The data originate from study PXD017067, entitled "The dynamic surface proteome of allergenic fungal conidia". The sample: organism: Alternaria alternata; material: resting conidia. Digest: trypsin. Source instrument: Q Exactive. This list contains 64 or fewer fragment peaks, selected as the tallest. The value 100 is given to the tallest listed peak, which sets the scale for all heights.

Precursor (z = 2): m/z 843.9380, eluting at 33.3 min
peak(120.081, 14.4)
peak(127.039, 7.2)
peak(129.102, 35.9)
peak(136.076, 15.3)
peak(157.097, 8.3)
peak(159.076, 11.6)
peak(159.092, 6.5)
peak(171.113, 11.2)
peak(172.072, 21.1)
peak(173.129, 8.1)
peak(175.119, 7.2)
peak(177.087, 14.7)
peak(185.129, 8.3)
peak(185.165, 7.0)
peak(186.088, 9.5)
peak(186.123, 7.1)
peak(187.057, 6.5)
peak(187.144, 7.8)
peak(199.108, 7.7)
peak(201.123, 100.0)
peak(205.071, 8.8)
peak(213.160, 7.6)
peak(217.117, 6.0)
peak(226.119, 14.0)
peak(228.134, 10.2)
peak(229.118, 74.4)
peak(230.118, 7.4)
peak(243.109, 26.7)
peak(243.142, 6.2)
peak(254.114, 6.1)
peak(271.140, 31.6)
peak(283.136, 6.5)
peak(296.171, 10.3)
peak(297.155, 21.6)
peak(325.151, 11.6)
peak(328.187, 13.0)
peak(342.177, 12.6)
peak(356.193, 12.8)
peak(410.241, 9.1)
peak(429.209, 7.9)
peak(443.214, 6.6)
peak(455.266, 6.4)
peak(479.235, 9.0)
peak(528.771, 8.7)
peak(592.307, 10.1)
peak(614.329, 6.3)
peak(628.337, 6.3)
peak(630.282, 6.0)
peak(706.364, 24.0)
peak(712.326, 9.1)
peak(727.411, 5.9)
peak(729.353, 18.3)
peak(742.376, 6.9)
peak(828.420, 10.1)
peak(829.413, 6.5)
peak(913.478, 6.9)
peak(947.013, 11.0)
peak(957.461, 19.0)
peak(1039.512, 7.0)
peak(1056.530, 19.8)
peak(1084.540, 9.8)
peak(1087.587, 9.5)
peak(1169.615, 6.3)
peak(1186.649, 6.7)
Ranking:
  DIVDGKNSQVLANGVAS (prob. 99%)
Calculated mass: 1685.8584 Da
Mass error: +1.8 ppm
Intensity explained: 64%
Bond coverage: 11 of 16
From protein: 40S ribosomal protein S18 (AA0117_g1070, A0A177DXZ8)
Measured neutral mass: 1685.861 Da
Residues the ladder does not order: D1-I2, G5-K6, A12-G14, A16-S17
Ions assigned:
mz,ion
201.123,a2
229.118,b2
129.102,GV-CO internal
271.140,NGV internal
243.109,ANG internal
706.364,b14++
172.072,NG internal
1056.530,b10
957.461,b9
177.087,y2
328.187,b3
356.193,LANG internal
342.177,ANGV internal
159.076,y2-H2O
171.113,VA internal
228.134,QV internal
186.088,AN internal
479.235,b9++
528.771,b10++
157.097,GV internal
185.129,LA internal
429.209,y5-H2O
213.160,IV internal
186.123,GK internal
185.165,IV-CO internal
1039.512,b10-NH3
742.376,b7
443.214,b4
829.413,b8
628.337,b6
1169.615,b11